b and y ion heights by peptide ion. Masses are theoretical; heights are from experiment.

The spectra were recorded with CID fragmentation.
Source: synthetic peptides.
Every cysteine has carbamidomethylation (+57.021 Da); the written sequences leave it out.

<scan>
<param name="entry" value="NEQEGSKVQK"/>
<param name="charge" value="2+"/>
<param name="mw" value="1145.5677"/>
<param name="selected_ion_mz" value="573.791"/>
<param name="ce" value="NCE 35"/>
<mz_array>244.0928 275.1714 295.1870 323.6978 372.1514 374.2398 387.1748 388.2191 436.7090 452.2484 501.1940 502.3347 516.7697 558.2155 589.3668 645.2474 646.3882 773.3424 775.4308 872.4108 903.4894 1000.4694</mz_array>
<intensity_array>22 15 1 1 32 22 4 3 1 31 41 35 34 6 15 36 100 9 69 32 43 38</intensity_array>
<ann>"b(2)" "y(2)" "y(5)^2+" "y(6)^2+" "b(3)" "y(3)" "b(7)^2+" "y(7)^2+" "b(8)^2+" "y(8)^2+" "b(4)" "y(4)" "y(9)^2+" "b(5)" "y(5)" "b(6)" "y(6)" "b(7)" "y(7)" "b(8)" "y(8)" "b(9)"</ann>
</scan>

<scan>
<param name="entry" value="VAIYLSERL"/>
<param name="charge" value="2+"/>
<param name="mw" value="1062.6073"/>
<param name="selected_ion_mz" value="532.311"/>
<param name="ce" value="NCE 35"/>
<mz_array>171.1128 284.1969 288.2030 309.1845 417.2456 447.2582 447.2602 466.7636 482.7767 504.2776 560.3442 617.3617 647.3763 776.4189 780.4250 893.5091 932.5200 964.5462</mz_array>
<intensity_array>11 25 7 1 21 80 80 46 2 100 35 64 6 3 94 43 9 5</intensity_array>
<ann>"b(2)" "b(3)" "y(2)" "y(5)^2+" "y(3)" "y(7)^2+" "b(4)" "b(8)^2+" "y(8)^2+" "y(4)" "b(5)" "y(5)" "b(6)" "b(7)" "y(6)" "y(7)" "b(8)" "y(8)"</ann>
</scan>

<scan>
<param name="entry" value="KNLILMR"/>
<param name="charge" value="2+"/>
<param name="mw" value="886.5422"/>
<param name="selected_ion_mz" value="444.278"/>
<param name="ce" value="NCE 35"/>
<mz_array>175.1190 243.1452 306.1594 323.2094 356.2292 357.2226 380.2309 419.2435 469.3133 532.3276 582.3973 645.4116 713.4379 759.4545</mz_array>
<intensity_array>3 3 5 1 3 1 1 17 3 22 2 31 3 100</intensity_array>
<ann>"y(1)" "b(2)" "y(2)" "y(5)^2+" "b(3)" "b(6)^2+" "y(6)^2+" "y(3)" "b(4)" "y(4)" "b(5)" "y(5)" "b(6)" "y(6)"</ann>
</scan>

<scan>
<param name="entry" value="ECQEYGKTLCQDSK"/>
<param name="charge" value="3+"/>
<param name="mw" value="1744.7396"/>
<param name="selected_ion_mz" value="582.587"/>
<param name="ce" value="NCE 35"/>
<mz_array>175.0895 234.1448 239.1188 290.0805 319.1341 349.1718 375.6762 418.1391 426.2000 448.1844 477.2303 490.2475 518.7582 547.1817 600.2899 637.2610 664.8112 710.2450 728.8405 750.3451 756.8083 767.2665 800.3243 808.8558 851.3928 895.3615 979.4877 996.4091 1036.5092 1109.4932 1199.5725 1269.5238</mz_array>
<intensity_array>1 13 1 4 5 3 5 1 5 1 7 9 100 3 60 68 45 1 66 14 12 1 2 1 10 1 7 1 1 1 1 1</intensity_array>
<ann>"y(3)^2+" "y(2)" "y(4)^2+" "b(2)" "y(5)^2+" "y(3)" "y(6)^2+" "b(3)" "y(7)^2+" "b(7)^2+" "y(4)" "y(8)^2+" "y(9)^2+" "b(4)" "y(10)^2+" "y(5)" "y(11)^2+" "b(5)" "y(12)^2+" "y(6)" "b(12)^2+" "b(6)" "b(13)^2+" "y(13)^2+" "y(7)" "b(7)" "y(8)" "b(8)" "y(9)" "b(9)" "y(10)" "b(10)"</ann>
</scan>

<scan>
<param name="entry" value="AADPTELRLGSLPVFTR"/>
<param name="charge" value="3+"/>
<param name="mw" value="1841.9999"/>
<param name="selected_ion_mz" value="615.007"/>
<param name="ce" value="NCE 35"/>
<mz_array>175.1190 212.1212 258.1085 276.1666 310.1818 355.1612 366.7238 410.2398 423.2350 427.7220 438.7505 456.2089 484.2640 495.2926 512.7747 522.3035 556.2908 573.3431 585.2515 612.8328 619.3562 629.8851 661.3591 694.4064 698.3356 710.8934 732.4403 744.9303 784.4276 793.4567 819.4723 834.9514 850.9702 854.4366 876.4938 886.4887 967.5208 989.5778 1024.5422 1111.5742 1224.6583 1321.7111</mz_array>
<intensity_array>1 1 10 1 10 1 1 1 3 2 1 1 5 1 4 4 7 5 7 1 6 10 2 5 2 2 2 4 11 100 3 1 71 2 2 3 1 1 1 1 2 1</intensity_array>
<ann>"y(1)" "y(3)^2+" "b(3)" "y(2)" "y(5)^2+" "b(4)" "y(6)^2+" "y(7)^2+" "y(3)" "b(8)^2+" "y(8)^2+" "b(5)" "b(9)^2+" "y(9)^2+" "b(10)^2+" "y(4)" "b(11)^2+" "y(10)^2+" "b(6)" "b(12)^2+" "y(5)" "y(11)^2+" "b(13)^2+" "y(12)^2+" "b(7)" "b(14)^2+" "y(6)" "y(13)^2+" "b(15)^2+" "y(14)^2+" "y(7)" "b(16)^2+" "y(15)^2+" "b(8)" "y(8)" "y(16)^2+" "b(9)" "y(9)" "b(10)" "b(11)" "b(12)" "b(13)"</ann>
</scan>

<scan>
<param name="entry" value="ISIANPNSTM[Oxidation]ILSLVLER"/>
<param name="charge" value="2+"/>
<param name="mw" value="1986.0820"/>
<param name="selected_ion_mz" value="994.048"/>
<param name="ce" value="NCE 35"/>
<mz_array>304.1616 314.2074 385.2445 417.2456 499.2875 516.3140 545.3204 596.3402 629.3981 639.3603 696.3818 710.3832 716.4301 744.9081 797.4152 801.9296 829.5142 837.4482 898.4629 937.5062 942.5983 1045.4983 1089.6337 1158.5823 1190.6813 1271.6664 1277.7134 1358.6985 1391.7562 1471.7825 1488.8091 1570.8510 1602.8519 1683.9349 1812.9775</mz_array>
<intensity_array>3 1 1 14 8 18 1 1 11 1 1 1 26 34 2 27 16 11 1 3 11 3 8 5 10 8 8 2 6 10 100 6 15 1 2</intensity_array>
<ann>"y(2)" "b(3)" "b(4)" "y(3)" "b(5)" "y(4)" "y(9)^2+" "b(6)" "y(5)" "y(11)^2+" "y(12)^2+" "b(7)" "y(6)" "y(13)^2+" "b(8)" "y(14)^2+" "y(7)" "y(15)^2+" "b(9)" "y(17)^2+" "y(8)" "b(10)" "y(9)" "b(11)" "y(10)" "b(12)" "y(11)" "b(13)" "y(12)" "b(14)" "y(13)" "b(15)" "y(14)" "b(16)" "b(17)"</ann>
</scan>

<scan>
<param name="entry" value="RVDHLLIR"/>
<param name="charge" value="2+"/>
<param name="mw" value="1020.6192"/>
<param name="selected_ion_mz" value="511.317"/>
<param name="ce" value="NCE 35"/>
<mz_array>175.1190 256.1768 288.2030 311.1770 326.2187 367.7190 371.2037 401.2871 424.2610 433.2664 508.2627 514.3712 621.3467 651.4301 734.4308 766.4570 847.5148 865.5254</mz_array>
<intensity_array>14 4 3 5 2 7 77 4 6 14 1 1 7 100 13 6 21 7</intensity_array>
<ann>"y(1)" "b(2)" "y(2)" "b(5)^2+" "y(5)^2+" "b(6)^2+" "b(3)" "y(3)" "b(7)^2+" "y(7)^2+" "b(4)" "y(4)" "b(5)" "y(5)" "b(6)" "y(6)" "b(7)" "y(7)"</ann>
</scan>

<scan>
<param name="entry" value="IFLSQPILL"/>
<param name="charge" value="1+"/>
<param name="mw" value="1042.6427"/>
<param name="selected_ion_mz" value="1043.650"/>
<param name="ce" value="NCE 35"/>
<mz_array>358.2700 374.2438 455.3228 461.2758 583.3813 589.3344 670.4134 686.3872 783.4974 799.4713 912.5553 930.5659</mz_array>
<intensity_array>1 4 60 3 6 32 6 5 8 40 100 2</intensity_array>
<ann>"y(3)" "b(3)" "y(4)" "b(4)" "y(5)" "b(5)" "y(6)" "b(6)" "y(7)" "b(7)" "b(8)" "y(8)"</ann>
</scan>

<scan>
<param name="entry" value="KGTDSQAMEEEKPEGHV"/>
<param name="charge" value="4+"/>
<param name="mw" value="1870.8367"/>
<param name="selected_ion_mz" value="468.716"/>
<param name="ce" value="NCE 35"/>
<mz_array>144.0893 186.1237 221.1082 245.1188 255.1452 269.6346 287.1714 309.1481 312.1666 344.6667 351.8331 395.5132 398.2034 402.1983 410.1869 441.2092 445.5346 462.7247 474.7082 477.8855 489.2303 490.8892 527.2460 529.2315 538.2620 539.2295 562.9141 581.9212 585.5932 592.7662 603.7508 617.2889 628.2848 666.3569 688.3260 692.3141 716.3246 793.3436 795.3995 809.3567 819.3665 872.3782 924.4421 948.4091 1206.4943</mz_array>
<intensity_array>1 1 1 1 1 3 5 13 2 24 6 21 12 12 24 7 12 2 5 1 8 7 83 7 11 11 12 11 15 92 5 25 100 3 30 4 1 1 1 1 5 1 1 1 1</intensity_array>
<ann>"b(3)^2+" "b(2)" "y(4)^2+" "b(5)^2+" "y(2)" "y(5)^2+" "b(3)" "b(6)^2+" "y(3)" "b(7)^2+" "y(9)^3+" "y(10)^3+" "y(7)^2+" "b(4)" "b(8)^2+" "y(4)" "b(12)^3+" "y(8)^2+" "b(9)^2+" "b(13)^3+" "b(5)" "y(13)^3+" "y(9)^2+" "y(14)^3+" "y(5)" "b(10)^2+" "y(15)^3+" "y(16)^3+" "b(16)^3+" "y(10)^2+" "b(11)^2+" "b(6)" "y(11)^2+" "y(6)" "b(7)" "y(12)^2+" "b(13)^2+" "y(14)^2+" "y(7)" "b(15)^2+" "b(8)" "y(16)^2+" "y(8)" "b(9)" "b(11)"</ann>
</scan>

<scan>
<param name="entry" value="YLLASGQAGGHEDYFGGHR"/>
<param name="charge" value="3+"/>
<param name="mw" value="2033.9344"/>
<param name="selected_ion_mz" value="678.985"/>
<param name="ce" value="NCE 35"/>
<mz_array>277.1547 287.1483 312.1779 368.6799 369.1993 390.2387 426.1934 426.2208 461.2758 490.7147 528.2671 548.3079 559.2441 573.2892 605.3293 616.2656 650.3018 651.7842 715.8134 731.8335 733.3879 736.3525 744.3242 787.8402 804.4250 805.3677 823.3588 851.3795 861.4465 862.3892 879.9008 918.4680 930.9186 936.4428 980.4221 1055.5269 1117.4810 1174.5024 1184.5695 1231.5239 1299.5964 1462.6598</mz_array>
<intensity_array>11 1 1 1 1 6 3 3 3 1 2 2 1 3 2 2 4 6 2 1 1 2 11 39 2 1 44 2 2 2 100 1 4 4 1 1 1 1 1 1 1 1</intensity_array>
<ann>"b(2)" "y(5)^2+" "y(2)" "y(6)^2+" "y(3)" "b(3)" "y(7)^2+" "y(4)" "b(4)" "y(8)^2+" "b(11)^2+" "b(5)" "y(9)^2+" "y(5)" "b(6)" "y(11)^2+" "b(13)^2+" "y(12)^2+" "y(13)^2+" "b(14)^2+" "b(7)" "y(6)" "y(14)^2+" "y(15)^2+" "b(8)" "b(15)^2+" "y(16)^2+" "y(7)" "b(9)" "b(17)^2+" "y(17)^2+" "b(10)" "b(18)^2+" "y(18)^2+" "y(8)" "b(11)" "y(9)" "y(10)" "b(12)" "y(11)" "b(13)" "b(14)"</ann>
</scan>

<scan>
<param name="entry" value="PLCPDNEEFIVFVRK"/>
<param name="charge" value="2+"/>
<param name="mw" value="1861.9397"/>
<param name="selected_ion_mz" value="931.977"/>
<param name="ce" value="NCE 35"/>
<mz_array>303.2139 371.1747 402.2823 468.2275 549.3508 583.2545 640.8535 648.4191 697.2974 698.3670 746.8934 761.5032 826.9087 858.9243 883.4507 908.5717 955.3826 1037.6143 1102.4509 1166.6569 1215.5350 1280.6997 1314.6035 1395.7267 1461.6719 1492.7794 1560.7402 1652.8101 1716.8414 1765.8942</mz_array>
<intensity_array>4 30 4 1 28 12 1 21 3 6 15 10 100 13 8 15 2 12 3 7 6 25 11 3 2 70 2 4 1 1</intensity_array>
<ann>"y(2)" "b(3)" "y(3)" "b(4)" "y(4)" "b(5)" "y(10)^2+" "y(5)" "b(6)" "y(11)^2+" "y(12)^2+" "y(6)" "y(13)^2+" "b(14)^2+" "y(14)^2+" "y(7)" "b(8)" "y(8)" "b(9)" "y(9)" "b(10)" "y(10)" "b(11)" "y(11)" "b(12)" "y(12)" "b(13)" "y(13)" "b(14)" "y(14)"</ann>
</scan>

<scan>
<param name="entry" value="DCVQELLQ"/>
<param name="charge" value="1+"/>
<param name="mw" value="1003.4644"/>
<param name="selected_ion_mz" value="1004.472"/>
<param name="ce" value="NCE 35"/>
<mz_array>373.2445 375.1333 502.2871 503.1919 630.3457 632.2344 729.4141 745.3185 858.4026 889.4448</mz_array>
<intensity_array>1 1 2 2 3 8 2 41 100 1</intensity_array>
<ann>"y(3)" "b(3)" "y(4)" "b(4)" "y(5)" "b(5)" "y(6)" "b(6)" "b(7)" "y(7)"</ann>
</scan>

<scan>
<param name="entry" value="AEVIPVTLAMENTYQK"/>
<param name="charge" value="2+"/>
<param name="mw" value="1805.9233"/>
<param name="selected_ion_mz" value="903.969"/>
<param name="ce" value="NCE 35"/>
<mz_array>275.1714 300.1554 413.2395 438.2347 510.2922 539.2824 549.2684 609.3607 649.3265 653.3253 697.8528 710.4083 754.3949 782.3679 803.9291 823.4924 868.4504 894.5295 913.4084 984.4455 1025.5699 1097.5295 1154.6125 1198.5773 1268.6555 1297.6456 1369.7031 1394.6985 1507.7825 1532.7665 1606.8510 1660.8251</mz_array>
<intensity_array>1 12 12 3 1 4 1 4 1 9 36 7 13 10 5 8 2 24 11 23 5 8 6 11 4 2 4 100 3 3 1 4</intensity_array>
<ann>"y(2)" "b(3)" "b(4)" "y(3)" "b(5)" "y(4)" "y(9)^2+" "b(6)" "y(11)^2+" "y(5)" "y(12)^2+" "b(7)" "y(13)^2+" "y(6)" "y(14)^2+" "b(8)" "y(15)^2+" "b(9)" "y(7)" "y(8)" "b(10)" "y(9)" "b(11)" "y(10)" "b(12)" "y(11)" "b(13)" "y(12)" "y(13)" "b(14)" "y(14)" "b(15)"</ann>
</scan>